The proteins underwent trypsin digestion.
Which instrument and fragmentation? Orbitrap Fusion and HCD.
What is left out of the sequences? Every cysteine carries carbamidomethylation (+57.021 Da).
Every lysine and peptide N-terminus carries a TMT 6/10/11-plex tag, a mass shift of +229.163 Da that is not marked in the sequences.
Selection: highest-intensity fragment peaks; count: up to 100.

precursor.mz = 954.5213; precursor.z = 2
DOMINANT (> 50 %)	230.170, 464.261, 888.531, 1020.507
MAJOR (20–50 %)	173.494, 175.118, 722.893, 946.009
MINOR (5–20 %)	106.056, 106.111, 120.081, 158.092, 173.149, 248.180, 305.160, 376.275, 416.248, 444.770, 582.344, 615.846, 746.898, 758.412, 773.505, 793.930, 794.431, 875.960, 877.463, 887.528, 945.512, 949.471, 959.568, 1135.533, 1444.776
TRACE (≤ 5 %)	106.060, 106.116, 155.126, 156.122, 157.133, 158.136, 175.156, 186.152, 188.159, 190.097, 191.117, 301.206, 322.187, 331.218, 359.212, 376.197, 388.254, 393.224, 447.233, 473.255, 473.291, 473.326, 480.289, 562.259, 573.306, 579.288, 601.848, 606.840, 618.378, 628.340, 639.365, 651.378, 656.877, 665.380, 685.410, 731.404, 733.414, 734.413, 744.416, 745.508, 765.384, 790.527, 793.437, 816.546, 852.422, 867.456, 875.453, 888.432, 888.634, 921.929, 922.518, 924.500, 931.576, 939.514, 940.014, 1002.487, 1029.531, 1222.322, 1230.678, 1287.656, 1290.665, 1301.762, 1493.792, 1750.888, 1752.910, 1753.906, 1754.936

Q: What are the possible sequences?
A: WKDAPSSVDAAFR
Certainty: high

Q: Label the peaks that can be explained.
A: 175.118 is y1; 322.187 is y2; 393.224 is y3; 464.261 is y4; 579.288 is y5; 765.384 is y7; 852.422 is y8; 949.471 is y9; 1020.507 is y10; 1135.533 is y11; 746.898 is y12^2; 416.248 is b1; 773.505 is b2; 888.531 is b3; 959.568 is b4; 1230.678 is b7; 615.846 is b7^2; 665.380 is b8^2; 1444.776 is b9; 722.893 is b9^2; 758.412 is b10^2; 793.930 is b11^2; 867.456 is b12^2; 158.092 is y1-17; 305.160 is y2-17; 376.197 is y3-17; 447.233 is y4-17; 562.259 is y5-17; 606.840 is b7-18^2; 388.254 is a1; 745.508 is a2; 931.576 is a4; 945.512 is prec-18^2; 946.009 is prec-17^2; 473.291 is internal KD; 120.081 is immonium F; 230.170 is cleaved tag; 794.431 is b11^2 isotope

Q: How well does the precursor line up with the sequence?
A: That is an error of -1.4 ppm, since the calculated m/z is 954.5226.

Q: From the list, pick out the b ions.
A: b1, b2, b3, b4, b7, b8, b9, b10, b11 and b12.